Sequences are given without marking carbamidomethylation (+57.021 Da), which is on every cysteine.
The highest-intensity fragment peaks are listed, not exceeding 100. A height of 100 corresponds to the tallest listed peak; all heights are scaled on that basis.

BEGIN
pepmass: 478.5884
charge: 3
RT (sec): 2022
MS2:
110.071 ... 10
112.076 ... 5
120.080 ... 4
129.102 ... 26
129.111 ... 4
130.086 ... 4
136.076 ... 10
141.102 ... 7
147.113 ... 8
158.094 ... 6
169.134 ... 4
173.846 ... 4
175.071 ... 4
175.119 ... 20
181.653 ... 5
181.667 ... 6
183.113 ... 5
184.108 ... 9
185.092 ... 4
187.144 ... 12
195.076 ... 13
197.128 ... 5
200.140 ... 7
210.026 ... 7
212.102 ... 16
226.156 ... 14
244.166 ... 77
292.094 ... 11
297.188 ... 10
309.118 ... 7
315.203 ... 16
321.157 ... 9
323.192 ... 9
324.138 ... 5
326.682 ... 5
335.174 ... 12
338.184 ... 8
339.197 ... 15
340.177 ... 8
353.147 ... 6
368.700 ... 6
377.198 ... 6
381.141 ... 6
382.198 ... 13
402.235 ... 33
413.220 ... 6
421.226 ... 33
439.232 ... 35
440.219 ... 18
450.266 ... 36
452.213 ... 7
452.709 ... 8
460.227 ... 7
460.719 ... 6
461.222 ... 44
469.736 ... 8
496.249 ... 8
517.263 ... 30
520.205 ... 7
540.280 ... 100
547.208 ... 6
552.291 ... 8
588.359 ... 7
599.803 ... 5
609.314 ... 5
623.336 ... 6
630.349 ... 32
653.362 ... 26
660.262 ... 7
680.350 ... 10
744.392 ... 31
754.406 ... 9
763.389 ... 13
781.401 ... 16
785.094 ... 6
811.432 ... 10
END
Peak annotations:
175.119: y1
338.184: y2
439.232: y3
540.280: y4
653.362: y5
754.406: y6
811.432: y7
200.140: b2
552.291: b6
623.336: b7
680.350: b8
781.401: b9
158.094: y1-17
321.157: y2-17
421.226: y3-18
368.700: y6-18(2+)
183.113: b2-17
377.198: b4-17
763.389: b9-18
382.198: b9-18(2+)
110.071: immonium H
136.076: immonium Y
Peptide: AKHGSAAGTLTTYR
Estimated probability: 99%
Modified residues: none; Formula: C61H100N20O20; Theoretical neutral mass: 1432.7423 Da; Precursor mass error: +0.8 ppm; Bond coverage: 9 of 13; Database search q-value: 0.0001; Protein match: (3R)-3-[(carboxymethyl)amino]fatty acid oxygenase/decarboxylase (Rv0097, P9WG83); Location: 262-275; Observed mass: 1432.743 Da; Residues the ladder does not order: A1-K2, H3-A6
Another precursor seems to contribute: NPNLDSAPK (2+), giving y1 147.113, b2 212.102, y2 244.166, y3 315.203, y4 402.235, y5 517.263, y6 630.349, y7 744.392

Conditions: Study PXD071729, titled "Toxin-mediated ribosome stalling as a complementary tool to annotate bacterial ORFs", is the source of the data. The sample material stems from Mycobacterium tuberculosis H37Rv. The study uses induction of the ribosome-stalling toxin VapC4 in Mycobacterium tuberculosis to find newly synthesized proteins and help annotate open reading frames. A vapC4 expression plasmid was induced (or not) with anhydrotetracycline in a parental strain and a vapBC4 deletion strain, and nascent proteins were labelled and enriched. Proteolysis: trypsin. MS instrument: Orbitrap Eclipse.